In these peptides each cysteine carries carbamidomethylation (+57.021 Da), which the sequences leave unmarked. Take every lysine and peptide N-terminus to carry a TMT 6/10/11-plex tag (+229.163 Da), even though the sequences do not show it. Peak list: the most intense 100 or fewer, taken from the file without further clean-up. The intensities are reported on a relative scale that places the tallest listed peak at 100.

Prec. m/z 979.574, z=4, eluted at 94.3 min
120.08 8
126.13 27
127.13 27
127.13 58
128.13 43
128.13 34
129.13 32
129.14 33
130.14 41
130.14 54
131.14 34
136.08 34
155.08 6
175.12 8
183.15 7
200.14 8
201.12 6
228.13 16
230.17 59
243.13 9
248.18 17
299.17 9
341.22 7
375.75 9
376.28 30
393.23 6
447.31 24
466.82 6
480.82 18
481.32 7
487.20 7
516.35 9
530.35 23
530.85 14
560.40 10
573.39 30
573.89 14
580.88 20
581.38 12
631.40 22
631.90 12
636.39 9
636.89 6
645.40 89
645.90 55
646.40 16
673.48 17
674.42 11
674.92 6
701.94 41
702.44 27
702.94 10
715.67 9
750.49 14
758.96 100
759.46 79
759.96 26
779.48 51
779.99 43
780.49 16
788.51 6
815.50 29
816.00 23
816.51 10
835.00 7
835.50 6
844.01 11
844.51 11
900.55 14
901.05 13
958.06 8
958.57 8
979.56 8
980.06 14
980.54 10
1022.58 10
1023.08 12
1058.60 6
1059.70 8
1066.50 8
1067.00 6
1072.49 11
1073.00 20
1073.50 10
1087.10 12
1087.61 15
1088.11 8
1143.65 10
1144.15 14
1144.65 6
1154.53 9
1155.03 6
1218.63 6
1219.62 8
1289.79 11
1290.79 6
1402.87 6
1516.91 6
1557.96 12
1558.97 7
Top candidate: YKPLVTEINLLEEDIEPLSDKDLIAK (confidence 99%)
Mods: only the fixed ones
Molecular formula: C168[13C]16H304N34[15N]4O53
Bonds covered: 22 of 25
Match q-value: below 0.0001
Precursor neutral mass: 3914.267 Da
Residues whose order the peaks leave open: P3-L4, P17-L18, S19-D20
Peak assignments: tag reporter at 126.13 | tag reporter at 127.13 | tag reporter at 127.13 | tag reporter at 128.13 | tag reporter at 128.13 | tag reporter at 129.13 | tag reporter at 129.14 | tag reporter at 130.14 | tag reporter at 130.14 | tag reporter at 131.14 | imm(Y) at 136.08 | internal IN-CO at 200.14 | internal VT at 201.12 | internal IN at 228.13 | intact tag at 230.17 | internal EI at 243.13 | internal INL at 341.22 | b2++ at 375.75 | y1+ at 376.28 | b1+ at 393.23 | y2+ at 447.31 | b4++ at 480.82 | b4++ isotope at 481.32 | internal LEED at 487.20 | b5++ at 530.35 | b5++ isotope at 530.85 | y3+ at 560.40 | y6++ at 573.39 | y6++ isotope at 573.89 | b6++ at 580.88 | b6++ isotope at 581.38 | b7-H2O++ at 636.39 | b7-H2O++ isotope at 636.89 | b7++ at 645.40 | b7++ isotope at 645.90 | b7++ 2nd isotope at 646.40 | y4+ at 673.48 | y8++ at 674.42 | y8++ isotope at 674.92 | b8++ at 701.94 | b8++ isotope at 702.44 | b8++ 2nd isotope at 702.94 | b2+ at 750.49 | b9++ at 758.96 | b9++ isotope at 759.46 | b9++ 2nd isotope at 759.96 | y10++ at 779.48 | y10++ isotope at 779.99 | y10++ 2nd isotope at 780.49 | y5+ at 788.51 | b10++ at 815.50 | b10++ isotope at 816.00 | b10++ 2nd isotope at 816.51 | y11-H2O++ at 835.00 | y11-H2O++ isotope at 835.50 | y11++ at 844.01 | y11++ isotope at 844.51 | y12++ at 900.55 | y12++ isotope at 901.05 | y13++ at 958.06 | y13++ isotope at 958.57 | y14++ at 1022.58 | y14++ isotope at 1023.08 | b14++ at 1058.60 | b5+ at 1059.70 | y15++ at 1087.10 | y15++ isotope at 1087.61 | y15++ 2nd isotope at 1088.11 | y16++ at 1143.65 | y16++ isotope at 1144.15 | y16++ 2nd isotope at 1144.65 | b7+ at 1289.79 | b7+ isotope at 1290.79 | b8+ at 1402.87 | b9+ at 1516.91 | y10+ at 1557.96 | y10+ isotope at 1558.97

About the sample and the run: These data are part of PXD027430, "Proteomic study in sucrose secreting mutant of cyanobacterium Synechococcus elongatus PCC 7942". The sample was obtained from Synechococcus elongatus PCC 7942 = FACHB-805. Protein pellets digested with trypsin in ammonium bicarbonate/trifluoroethanol after TCEP/iodoacetamide; C18 StageTip cleanup; TMT labelling, pooled, SepPak cleanup; nanoLC C18 125 min gradient; Q Exactive HF-X, top-10 HCD. Conditions of this sample: strain: PCC 7942. Enzyme: trypsin.